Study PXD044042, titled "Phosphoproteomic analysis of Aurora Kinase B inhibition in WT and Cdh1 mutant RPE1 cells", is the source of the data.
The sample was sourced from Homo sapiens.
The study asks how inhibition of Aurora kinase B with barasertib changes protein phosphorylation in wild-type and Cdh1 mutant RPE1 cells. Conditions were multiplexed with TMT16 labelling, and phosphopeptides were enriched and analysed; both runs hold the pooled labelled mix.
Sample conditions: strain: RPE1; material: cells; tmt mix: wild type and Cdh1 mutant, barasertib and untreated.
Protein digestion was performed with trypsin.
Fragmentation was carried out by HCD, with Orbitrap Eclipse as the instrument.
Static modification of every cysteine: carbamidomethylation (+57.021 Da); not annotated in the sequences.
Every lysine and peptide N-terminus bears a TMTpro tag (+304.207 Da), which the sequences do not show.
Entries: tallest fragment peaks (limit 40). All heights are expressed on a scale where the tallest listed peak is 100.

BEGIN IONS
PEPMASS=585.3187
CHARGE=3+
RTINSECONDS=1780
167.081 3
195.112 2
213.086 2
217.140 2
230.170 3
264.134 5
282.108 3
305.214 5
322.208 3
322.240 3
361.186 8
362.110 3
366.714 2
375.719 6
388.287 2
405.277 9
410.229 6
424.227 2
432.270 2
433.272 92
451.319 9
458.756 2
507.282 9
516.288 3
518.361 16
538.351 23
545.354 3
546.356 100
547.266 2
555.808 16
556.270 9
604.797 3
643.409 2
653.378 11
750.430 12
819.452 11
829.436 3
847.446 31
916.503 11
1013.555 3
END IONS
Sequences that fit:
* QIPPPS[Phospho]PDSK (0.99)
PTMs: phosphorylation on S6; Chemical formula: C63[13C]14H127N14[15N]4O25P; Calculated monoisotopic mass: 1752.9308 Da; Precursor mass error: +1.9 ppm; Bonds covered: 7 of 9; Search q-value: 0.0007; Protein: Liprin-beta-1 (PPFIBP1, Q86W92); Protein's organism: Homo sapiens; Cleavage: one end was not made by the enzyme
Marked peaks: y1 +K (451.319), y2 +S (538.351), y3 +D (653.378), y4 +P (750.430), y4++ (375.719), y7++ +PPS[Phospho] (556.270), y8++ +P (604.797), b1 +Q (433.272), b2 +I (546.356), b3 +P (643.409), y4-H2O++ (366.714), y5-H3PO4 (819.452), y5-H3PO4++ (410.229), y6-H3PO4 (916.503), y6-H3PO4++ (458.756), y7-H3PO4 (1013.555), y7-H3PO4++ (507.282), y7-H2O++ (547.266), y8-H3PO4++ (555.808), a1 (405.277), a2 (518.361), int. PP (195.112), int. PD (213.086), int. PPS[Phospho] (362.110), cleaved tag (305.214)